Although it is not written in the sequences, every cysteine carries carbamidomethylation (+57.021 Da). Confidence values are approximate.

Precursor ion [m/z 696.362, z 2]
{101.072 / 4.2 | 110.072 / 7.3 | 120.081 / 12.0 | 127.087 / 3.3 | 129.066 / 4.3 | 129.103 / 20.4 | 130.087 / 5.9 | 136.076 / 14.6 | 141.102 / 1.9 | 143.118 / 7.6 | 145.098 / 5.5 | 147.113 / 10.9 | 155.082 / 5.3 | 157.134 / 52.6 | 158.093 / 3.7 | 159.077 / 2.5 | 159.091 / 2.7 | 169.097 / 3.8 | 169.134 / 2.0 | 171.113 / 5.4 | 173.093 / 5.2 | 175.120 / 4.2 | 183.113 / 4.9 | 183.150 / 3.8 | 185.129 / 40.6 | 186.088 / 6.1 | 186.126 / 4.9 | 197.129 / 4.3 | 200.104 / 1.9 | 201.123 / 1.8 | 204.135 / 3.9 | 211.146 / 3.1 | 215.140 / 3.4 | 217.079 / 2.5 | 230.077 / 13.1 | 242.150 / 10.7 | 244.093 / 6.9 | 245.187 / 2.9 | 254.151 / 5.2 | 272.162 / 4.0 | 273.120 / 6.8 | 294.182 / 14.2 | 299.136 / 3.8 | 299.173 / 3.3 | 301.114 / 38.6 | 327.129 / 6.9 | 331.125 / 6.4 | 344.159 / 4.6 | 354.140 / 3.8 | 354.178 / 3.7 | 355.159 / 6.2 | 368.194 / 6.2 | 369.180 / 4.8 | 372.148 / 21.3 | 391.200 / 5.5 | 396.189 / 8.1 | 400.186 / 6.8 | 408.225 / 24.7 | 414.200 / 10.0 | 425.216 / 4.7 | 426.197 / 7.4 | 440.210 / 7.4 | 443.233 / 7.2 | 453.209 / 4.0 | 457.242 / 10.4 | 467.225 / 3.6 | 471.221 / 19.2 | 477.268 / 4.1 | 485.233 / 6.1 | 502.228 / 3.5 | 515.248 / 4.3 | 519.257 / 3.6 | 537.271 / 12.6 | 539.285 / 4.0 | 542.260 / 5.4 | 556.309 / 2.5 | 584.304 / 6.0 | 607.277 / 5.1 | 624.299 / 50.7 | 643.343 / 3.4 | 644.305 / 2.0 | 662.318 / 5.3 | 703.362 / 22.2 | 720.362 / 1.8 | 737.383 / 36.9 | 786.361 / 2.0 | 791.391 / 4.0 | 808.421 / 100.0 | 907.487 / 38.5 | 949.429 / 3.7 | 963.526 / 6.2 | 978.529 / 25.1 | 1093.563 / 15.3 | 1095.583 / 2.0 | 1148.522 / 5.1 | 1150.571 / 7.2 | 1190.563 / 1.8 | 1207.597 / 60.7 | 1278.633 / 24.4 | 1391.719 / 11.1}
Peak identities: y1+ 147.113; y2+ 294.182; y3+ 408.225; y4+ 537.271; y5+ 624.299; y6+ 737.383; y7+ 808.421; y8+ 907.487; y9+ 978.529; y10+ 1093.563; y11+ 1150.571; y12+ 1207.597; y13+ 1278.633; b2+ 185.129; b3+ 242.150; b4+ 299.173; b5+ 414.200; b6+ 485.233; b7+ 584.304; y1-H2O+ 129.103; y1-NH3+ 130.087; y3-NH3+ 391.200; y4-H2O+ 519.257; y5-NH3+ 607.277; y6-NH3+ 720.362; y7-NH3+ 791.391; y12-NH3+ 1190.563; b5-H2O+ 396.189; b6-H2O+ 467.225; a2+ 157.134; a6+ 457.242; a7+ 556.309; prec+ 1391.719; internal-AG-CO 101.072; internal-AG 129.066; internal-AV-CO 143.118; internal-AV 171.113; internal-LS-H2O 183.113; internal-AGG 186.088; internal-LS 201.123; internal-GGD 230.077; internal-EN 244.093; internal-ALS-H2O 254.151; internal-ALS 272.162; internal-AGGD 301.114; internal-SEN 331.125; Imm-F 120.081
Ranked matches:
#1 IAGGDAVALSENFK - almost certain, 99%
Modifications: none
Chemical formula: C61H98N16O21
Cleavages seen: 13 of 13
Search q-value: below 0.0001
Neutral mass: 1390.709 Da
Order not fixed by the main ion series: none

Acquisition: Sample: Verticillium dahliae JR2. Experimental condition: strain: JR2; material: mycelium; medium: potato dextrose medium; time: 72 h growth; extract: GFP-Trap affinity pull-down. The sample was digested using trypsin. The instrument in this experiment was Q Exactive HF. Fragment peaks have been charge-reduced to 1+ wherever their charge could be determined.